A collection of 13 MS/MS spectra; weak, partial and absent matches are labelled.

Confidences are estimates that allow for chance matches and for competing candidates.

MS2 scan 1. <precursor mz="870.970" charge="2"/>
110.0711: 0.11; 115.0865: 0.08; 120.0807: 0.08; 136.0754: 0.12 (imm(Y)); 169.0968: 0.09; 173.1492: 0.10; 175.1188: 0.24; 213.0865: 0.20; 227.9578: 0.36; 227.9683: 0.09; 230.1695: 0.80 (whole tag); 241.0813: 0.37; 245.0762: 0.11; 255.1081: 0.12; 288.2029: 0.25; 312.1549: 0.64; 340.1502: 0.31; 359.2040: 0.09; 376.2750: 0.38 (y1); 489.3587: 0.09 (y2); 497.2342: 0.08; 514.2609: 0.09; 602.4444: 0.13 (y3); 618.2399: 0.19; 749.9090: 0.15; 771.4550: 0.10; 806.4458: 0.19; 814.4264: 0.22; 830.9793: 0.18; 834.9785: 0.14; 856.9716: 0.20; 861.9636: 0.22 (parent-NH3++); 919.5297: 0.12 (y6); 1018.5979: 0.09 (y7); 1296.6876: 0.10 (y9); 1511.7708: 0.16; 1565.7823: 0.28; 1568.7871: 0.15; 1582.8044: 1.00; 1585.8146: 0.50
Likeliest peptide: [TMT6plex]-DVYDVSDDLIK[TMT6plex] at M+1
Confidence: 70%

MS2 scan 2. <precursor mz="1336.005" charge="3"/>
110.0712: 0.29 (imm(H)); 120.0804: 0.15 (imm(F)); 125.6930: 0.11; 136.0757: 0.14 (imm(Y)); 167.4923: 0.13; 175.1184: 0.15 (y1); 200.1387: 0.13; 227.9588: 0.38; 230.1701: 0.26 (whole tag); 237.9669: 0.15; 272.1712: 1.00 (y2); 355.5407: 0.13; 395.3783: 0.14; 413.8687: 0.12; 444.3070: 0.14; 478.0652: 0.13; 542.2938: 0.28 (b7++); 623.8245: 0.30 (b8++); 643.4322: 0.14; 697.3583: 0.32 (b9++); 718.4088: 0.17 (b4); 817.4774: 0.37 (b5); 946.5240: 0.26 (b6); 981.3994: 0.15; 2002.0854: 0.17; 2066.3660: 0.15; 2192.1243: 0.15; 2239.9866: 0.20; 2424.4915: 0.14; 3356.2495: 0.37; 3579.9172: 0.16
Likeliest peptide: [TMT6plex]-NFLNVEHYFPVGSTIFLITDPYYGSEGTVQDPR at M+1
Confidence: 90%
Cleavages seen: 8 of 32 | Species: Drosophila melanogaster | Residues whose order the peaks leave open: N1-N4, P10-D31

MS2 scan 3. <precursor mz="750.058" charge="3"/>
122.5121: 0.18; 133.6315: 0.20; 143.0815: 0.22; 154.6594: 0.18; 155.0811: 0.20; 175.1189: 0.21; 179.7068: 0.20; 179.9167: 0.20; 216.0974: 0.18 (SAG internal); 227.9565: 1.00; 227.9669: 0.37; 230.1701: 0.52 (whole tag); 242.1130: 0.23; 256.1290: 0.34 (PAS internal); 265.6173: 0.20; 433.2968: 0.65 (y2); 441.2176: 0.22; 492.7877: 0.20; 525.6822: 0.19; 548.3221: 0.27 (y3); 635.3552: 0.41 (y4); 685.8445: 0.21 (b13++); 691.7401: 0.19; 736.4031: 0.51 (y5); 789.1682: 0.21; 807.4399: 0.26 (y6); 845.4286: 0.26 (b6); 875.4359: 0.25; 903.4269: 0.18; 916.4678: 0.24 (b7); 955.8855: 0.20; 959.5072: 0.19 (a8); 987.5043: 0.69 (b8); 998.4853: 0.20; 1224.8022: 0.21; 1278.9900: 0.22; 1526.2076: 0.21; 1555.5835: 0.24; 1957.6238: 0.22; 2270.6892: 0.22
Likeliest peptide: NK[TMT6plex]NGSDAAPASAGAATSDGK[TMT6plex]
Confidence: 90%
Cleavages seen: 9 of 19 | Species: Drosophila melanogaster | Residues whose order the peaks leave open: N1-D6, P9-G13, G19-K20

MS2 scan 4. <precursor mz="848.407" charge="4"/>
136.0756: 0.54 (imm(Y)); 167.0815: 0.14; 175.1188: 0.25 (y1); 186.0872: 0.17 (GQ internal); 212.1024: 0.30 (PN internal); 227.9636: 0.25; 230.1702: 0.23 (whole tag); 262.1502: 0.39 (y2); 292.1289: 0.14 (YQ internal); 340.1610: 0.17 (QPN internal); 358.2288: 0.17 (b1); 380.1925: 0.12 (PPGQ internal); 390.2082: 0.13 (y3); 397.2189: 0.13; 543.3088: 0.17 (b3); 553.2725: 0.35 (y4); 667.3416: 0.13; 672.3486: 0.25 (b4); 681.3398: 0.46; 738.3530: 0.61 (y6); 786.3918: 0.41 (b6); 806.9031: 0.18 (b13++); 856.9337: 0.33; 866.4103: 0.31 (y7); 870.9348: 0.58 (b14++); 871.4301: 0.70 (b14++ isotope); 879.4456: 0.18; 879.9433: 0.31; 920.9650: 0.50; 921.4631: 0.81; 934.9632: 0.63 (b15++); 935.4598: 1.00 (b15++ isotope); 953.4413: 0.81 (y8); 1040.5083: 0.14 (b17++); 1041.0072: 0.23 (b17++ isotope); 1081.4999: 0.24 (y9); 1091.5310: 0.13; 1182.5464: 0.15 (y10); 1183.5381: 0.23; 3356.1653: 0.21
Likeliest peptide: [TMT6plex]-QGQEGGYQQRPPGQQPNQTQSQGQYQSR at M+1
Confidence: 30%
Runners-up: [TMT6plex]-QGQEGGYQQRPPGQQPN[Deamidated]QTQSQGQYQSR, probability 20%; [TMT6plex]-QGQEGGYQQRPPGQQPNQ[Deamidated]TQSQGQYQSR, probability 20%; [TMT6plex]-QGQEGGYQQRPPGQQ[Deamidated]PNQTQSQGQYQSR, probability 10%

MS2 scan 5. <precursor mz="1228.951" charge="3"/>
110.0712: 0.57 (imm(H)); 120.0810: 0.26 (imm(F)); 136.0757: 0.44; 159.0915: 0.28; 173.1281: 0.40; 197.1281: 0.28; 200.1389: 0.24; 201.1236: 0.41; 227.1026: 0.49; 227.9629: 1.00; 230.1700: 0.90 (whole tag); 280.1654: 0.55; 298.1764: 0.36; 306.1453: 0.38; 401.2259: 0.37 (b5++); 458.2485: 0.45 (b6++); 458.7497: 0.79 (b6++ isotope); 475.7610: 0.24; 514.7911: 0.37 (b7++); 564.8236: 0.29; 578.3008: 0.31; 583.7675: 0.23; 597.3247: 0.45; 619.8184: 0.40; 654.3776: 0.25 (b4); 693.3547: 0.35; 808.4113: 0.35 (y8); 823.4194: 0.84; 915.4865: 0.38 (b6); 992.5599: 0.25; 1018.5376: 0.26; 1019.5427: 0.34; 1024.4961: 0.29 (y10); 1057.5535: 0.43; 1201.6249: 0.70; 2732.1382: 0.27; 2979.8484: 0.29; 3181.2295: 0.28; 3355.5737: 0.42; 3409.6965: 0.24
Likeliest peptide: [TMT6plex]-SHSIFNIVLNLTDLSSDDGLSSDTDSSTASSLR at M+1
Confidence: 55%

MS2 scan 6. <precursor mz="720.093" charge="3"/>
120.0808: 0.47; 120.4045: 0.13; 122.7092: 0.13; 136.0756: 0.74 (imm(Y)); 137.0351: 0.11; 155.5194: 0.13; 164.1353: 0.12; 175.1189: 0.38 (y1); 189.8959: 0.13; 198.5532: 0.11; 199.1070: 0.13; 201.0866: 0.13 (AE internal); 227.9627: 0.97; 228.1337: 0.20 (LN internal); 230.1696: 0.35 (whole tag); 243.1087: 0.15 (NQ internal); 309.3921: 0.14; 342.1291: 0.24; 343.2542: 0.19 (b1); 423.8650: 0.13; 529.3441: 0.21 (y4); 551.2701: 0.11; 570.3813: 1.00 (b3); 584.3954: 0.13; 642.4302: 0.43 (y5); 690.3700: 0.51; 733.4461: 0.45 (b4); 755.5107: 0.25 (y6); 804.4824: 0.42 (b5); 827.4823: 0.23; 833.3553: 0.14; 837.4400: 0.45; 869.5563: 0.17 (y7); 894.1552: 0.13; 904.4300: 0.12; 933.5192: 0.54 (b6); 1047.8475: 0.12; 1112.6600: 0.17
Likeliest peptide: [TMT6plex]-LLNYAELNQNIIQLLR at M+1
Confidence: 98%
Cleavages seen: 10 of 15 | Residues whose order the peaks leave open: L2-N3, L7-Q9, Q13-L15

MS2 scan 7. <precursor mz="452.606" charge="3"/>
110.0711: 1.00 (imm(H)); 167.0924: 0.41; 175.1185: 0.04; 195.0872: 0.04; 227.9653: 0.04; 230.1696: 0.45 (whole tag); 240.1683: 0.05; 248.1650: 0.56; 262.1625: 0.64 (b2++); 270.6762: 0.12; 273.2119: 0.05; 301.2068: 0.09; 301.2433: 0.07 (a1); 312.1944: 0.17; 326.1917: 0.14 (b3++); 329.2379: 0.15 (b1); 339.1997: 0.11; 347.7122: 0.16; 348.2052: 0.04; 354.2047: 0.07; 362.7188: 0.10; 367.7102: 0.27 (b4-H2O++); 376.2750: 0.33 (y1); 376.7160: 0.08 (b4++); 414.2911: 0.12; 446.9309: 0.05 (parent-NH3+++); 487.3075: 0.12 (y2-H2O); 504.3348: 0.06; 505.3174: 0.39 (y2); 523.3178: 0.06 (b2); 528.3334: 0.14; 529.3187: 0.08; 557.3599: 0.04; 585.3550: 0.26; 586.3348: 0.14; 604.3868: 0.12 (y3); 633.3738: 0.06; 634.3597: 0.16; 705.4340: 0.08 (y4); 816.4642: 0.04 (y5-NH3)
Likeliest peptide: [TMT6plex]-VH[Carbamidomethyl]QTVEK[TMT6plex]
Confidence: 90%
Cleavages seen: 6 of 6 | Species: Drosophila melanogaster | Residues whose order the peaks leave open: none

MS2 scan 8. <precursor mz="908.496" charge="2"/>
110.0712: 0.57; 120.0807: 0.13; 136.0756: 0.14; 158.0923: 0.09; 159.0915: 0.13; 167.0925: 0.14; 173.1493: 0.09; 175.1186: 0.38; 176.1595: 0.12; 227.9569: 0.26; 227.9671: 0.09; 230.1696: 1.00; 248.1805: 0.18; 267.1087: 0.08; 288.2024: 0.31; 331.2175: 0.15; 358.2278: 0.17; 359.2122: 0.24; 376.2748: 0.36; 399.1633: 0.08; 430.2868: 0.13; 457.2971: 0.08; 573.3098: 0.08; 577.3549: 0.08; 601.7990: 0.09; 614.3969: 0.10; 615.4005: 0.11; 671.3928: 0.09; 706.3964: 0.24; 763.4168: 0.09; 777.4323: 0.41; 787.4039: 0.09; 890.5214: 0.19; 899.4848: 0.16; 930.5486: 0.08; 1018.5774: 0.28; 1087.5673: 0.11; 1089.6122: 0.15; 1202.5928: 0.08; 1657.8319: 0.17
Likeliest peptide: unidentified

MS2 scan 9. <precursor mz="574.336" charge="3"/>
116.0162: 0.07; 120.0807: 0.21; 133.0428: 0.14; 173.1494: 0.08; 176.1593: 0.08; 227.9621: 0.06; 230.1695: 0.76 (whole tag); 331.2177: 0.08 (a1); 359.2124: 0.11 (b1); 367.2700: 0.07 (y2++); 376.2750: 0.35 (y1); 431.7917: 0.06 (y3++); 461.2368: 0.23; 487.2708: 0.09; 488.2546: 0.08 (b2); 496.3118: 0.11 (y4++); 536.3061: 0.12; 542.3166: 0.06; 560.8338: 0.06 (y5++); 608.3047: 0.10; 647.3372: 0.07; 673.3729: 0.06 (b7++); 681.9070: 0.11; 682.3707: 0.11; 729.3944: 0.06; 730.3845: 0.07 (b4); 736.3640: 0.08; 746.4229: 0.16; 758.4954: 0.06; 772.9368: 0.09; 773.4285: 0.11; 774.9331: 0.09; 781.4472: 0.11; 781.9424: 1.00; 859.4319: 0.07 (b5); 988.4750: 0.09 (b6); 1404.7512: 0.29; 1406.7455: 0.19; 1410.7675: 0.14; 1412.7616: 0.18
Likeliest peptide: [TMT6plex]-EQ[Deamidated]LEEEK[TMT6plex]K[TMT6plex]
Confidence: 95%
Cleavages seen: 7 of 7 | Residues whose order the peaks leave open: none

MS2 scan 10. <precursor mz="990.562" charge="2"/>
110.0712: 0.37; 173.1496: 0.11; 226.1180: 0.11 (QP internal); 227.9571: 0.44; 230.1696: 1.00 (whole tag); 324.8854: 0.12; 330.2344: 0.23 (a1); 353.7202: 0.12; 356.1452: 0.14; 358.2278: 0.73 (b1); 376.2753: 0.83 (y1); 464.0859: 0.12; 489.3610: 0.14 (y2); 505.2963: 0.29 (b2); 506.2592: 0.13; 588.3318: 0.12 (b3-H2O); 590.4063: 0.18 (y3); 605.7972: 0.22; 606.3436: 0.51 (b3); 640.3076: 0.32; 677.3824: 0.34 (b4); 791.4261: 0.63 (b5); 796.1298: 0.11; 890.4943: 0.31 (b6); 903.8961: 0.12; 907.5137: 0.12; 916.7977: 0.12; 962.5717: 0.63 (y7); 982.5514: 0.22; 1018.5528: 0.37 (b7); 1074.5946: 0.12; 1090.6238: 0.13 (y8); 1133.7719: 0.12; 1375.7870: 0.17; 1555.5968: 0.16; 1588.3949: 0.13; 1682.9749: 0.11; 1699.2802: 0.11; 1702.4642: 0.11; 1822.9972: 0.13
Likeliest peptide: [TMT6plex]-QFTANVQPTSSTIK[TMT6plex]
Confidence: 99%
Cleavages seen: 10 of 13 | Species: Drosophila melanogaster | Termini: one end was not made by the enzyme | Residues whose order the peaks leave open: P8-S11

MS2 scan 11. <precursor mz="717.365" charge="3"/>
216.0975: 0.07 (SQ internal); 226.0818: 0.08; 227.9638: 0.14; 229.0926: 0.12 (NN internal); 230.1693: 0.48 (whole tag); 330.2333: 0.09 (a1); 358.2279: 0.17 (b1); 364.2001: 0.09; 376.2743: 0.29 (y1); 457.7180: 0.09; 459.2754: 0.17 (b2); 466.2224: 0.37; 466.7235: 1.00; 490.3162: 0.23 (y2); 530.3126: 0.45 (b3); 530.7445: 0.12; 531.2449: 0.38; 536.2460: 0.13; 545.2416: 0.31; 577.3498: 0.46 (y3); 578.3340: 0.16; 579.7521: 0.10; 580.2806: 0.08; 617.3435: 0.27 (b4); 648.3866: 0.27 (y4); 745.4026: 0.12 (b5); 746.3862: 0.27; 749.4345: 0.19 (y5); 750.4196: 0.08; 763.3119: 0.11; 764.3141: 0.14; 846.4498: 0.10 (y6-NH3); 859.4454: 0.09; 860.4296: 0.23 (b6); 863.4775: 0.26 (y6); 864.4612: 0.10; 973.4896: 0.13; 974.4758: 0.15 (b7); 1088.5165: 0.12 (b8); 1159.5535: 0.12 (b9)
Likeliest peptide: [TMT6plex]-QTASQN[Deamidated]NNAQNTASNK[TMT6plex]
Confidence: 30%
Runners-up: [TMT6plex]-QTASQNN[Deamidated]NAQNTASNK[TMT6plex], probability 30%; [TMT6plex]-QTASQNNN[Deamidated]AQNTASNK[TMT6plex], probability 20%; [TMT6plex]-QTASQ[Deamidated]NNNAQNTASNK[TMT6plex], probability 15%
Localization is not certain.
Species: Drosophila melanogaster

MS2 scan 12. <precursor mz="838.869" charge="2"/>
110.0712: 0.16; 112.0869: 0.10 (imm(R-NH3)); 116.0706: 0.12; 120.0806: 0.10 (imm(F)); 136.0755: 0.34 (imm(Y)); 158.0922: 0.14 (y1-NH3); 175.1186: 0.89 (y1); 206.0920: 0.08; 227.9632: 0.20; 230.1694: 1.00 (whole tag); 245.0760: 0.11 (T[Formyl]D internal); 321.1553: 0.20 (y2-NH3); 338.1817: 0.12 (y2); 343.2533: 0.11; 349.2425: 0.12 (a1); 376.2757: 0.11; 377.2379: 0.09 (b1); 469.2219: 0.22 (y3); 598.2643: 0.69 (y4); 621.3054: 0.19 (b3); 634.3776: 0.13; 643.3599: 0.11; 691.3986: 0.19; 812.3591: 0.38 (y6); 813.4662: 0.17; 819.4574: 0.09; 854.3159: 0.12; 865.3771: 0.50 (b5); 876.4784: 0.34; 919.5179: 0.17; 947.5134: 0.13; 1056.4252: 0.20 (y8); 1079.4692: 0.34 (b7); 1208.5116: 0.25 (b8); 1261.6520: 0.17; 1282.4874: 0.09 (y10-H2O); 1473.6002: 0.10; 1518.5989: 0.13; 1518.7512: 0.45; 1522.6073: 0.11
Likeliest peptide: [TMT6plex]-FT[Formyl]DEDVDEMYR
Confidence: 90%
Cleavages seen: 7 of 10 | Species: Drosophila melanogaster | Residues whose order the peaks leave open: T2-D3, E4-D5, V6-D7

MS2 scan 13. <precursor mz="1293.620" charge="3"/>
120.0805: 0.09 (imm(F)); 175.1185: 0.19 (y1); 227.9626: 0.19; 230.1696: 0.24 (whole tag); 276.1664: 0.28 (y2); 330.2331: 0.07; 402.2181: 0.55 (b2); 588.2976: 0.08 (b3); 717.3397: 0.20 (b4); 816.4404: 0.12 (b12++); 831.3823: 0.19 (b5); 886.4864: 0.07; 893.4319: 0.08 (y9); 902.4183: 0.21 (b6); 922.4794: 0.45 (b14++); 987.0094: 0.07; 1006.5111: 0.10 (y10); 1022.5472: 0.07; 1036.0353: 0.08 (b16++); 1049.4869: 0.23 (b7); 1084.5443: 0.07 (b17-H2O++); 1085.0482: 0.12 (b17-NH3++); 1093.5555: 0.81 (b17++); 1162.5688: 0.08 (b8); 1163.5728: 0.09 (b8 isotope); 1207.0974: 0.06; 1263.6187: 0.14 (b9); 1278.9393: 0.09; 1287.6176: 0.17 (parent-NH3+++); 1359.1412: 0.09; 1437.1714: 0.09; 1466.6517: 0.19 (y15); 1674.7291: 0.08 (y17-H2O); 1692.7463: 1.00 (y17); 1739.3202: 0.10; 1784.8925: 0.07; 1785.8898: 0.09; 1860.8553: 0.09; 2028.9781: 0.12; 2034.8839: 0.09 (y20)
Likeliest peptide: [TMT6plex]-GDWENAFITLVRPDQVDPEGGC[Carbamidomethyl]GELAAATSSETR at M+1
Confidence: 80%
Runners-up: [TMT6plex]-GDWENAFITLVRPDQ[Deamidated]VDPEGGC[Carbamidomethyl]GELAAATSSETR, probability 10%
The 1 Da shift has two readings: isotope or deamidation.
Species: Drosophila melanogaster

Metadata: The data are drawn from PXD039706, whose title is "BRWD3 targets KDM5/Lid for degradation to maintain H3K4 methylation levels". The specimen is from Drosophila melanogaster. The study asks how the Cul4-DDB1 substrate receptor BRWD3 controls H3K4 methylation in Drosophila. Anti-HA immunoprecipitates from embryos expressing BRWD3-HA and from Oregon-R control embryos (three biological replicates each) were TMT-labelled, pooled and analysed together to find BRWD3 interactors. enzyme=trypsin. Run on Orbitrap Fusion, fragmented with HCD.